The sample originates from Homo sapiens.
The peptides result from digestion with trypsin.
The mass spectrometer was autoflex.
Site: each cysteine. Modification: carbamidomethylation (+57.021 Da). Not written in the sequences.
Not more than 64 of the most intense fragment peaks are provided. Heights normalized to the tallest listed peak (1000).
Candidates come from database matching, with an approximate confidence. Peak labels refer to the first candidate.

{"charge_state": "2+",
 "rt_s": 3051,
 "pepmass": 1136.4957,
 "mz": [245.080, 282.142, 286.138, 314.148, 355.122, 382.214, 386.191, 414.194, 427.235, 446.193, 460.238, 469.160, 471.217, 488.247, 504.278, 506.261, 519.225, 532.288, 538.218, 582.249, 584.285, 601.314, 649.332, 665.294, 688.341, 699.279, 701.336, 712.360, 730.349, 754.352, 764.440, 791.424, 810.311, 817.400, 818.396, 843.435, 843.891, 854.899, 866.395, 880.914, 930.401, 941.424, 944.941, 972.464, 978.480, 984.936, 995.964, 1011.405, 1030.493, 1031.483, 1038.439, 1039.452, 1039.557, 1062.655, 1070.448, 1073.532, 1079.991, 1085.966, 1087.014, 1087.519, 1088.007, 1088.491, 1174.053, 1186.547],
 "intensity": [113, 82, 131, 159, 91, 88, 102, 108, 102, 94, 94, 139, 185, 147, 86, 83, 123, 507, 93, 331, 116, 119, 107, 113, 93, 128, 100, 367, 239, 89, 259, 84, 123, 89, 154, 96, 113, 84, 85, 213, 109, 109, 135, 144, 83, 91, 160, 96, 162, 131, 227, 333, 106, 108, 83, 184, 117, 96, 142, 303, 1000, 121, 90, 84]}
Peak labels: y4 532.288 | y5 699.279 | y7 941.424 | y8 1070.448 | b3 286.138 | b4 414.194 | b5 471.217 | b7 712.360 | y5-H3PO4 601.314 | y6-H3PO4 730.349 | y6-H2O 810.311 | y7-H3PO4 843.435 | y8-H3PO4 972.464 | y9-H3PO4 1073.532 | y15-H3PO4^2+ 880.914 | y16-H3PO4^2+ 944.941 | y16-H2O^2+ 984.936 | b6-NH3 582.249 | precursor-H3PO4^2+ 1087.519
Suggested sequence: DGLQGQLEEMTELES(ph)PKCK
Conf.: 0.99
PTMs: phosphorylation on S15 | Chemical formula: C90H151N24O38PS2 | Precursor mass error: -1.4 ppm | Share of listed intensity explained: 37% | Bonds covered: 8 of 18 | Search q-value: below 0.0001 | From protein: Keratinocyte-associated protein 3 (KRTCAP3, Q53RY4) | Location: 200-218 | Protein's organism: Homo sapiens | Neutral mass: 2270.977 Da